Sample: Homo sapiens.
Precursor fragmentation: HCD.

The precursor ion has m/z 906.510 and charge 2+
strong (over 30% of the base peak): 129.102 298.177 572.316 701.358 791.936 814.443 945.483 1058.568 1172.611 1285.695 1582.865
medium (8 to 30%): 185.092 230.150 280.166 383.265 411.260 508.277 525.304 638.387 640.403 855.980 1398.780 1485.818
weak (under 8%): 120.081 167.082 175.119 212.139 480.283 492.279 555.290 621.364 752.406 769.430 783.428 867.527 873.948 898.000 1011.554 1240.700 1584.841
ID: TKPSLINIMIEPQATR, probability 0.99
Modified residues: none
Formula: C79H138N22O24S
Explained intensity: 86%
Protein's organism: Homo sapiens
Labelled peaks: 175.119 y(1), 572.316 y(5), 701.358 y(6), 814.443 y(7), 945.483 y(8), 1058.568 y(9), 1172.611 y(10), 1285.695 y(11), 1398.780 y(12), 1485.818 y(13), 1582.865 y(14), 791.936 y(14)^2, 855.980 y(15)^2, 230.150 b(2), 640.403 b(6), 867.527 b(8), 1240.700 b(11), 555.290 y(5)-NH3, 783.428 y(14)-NH3^2, 212.139 b(2)-H2O, 898.000 precursor-NH3^2, 167.082 int(PS-H2O), 185.092 int(PS), 280.166 int(PSL-H2O), 298.177 int(PSL), 411.260 int(PSLI), 525.304 int(PSLIN), 638.387 int(PSLINI)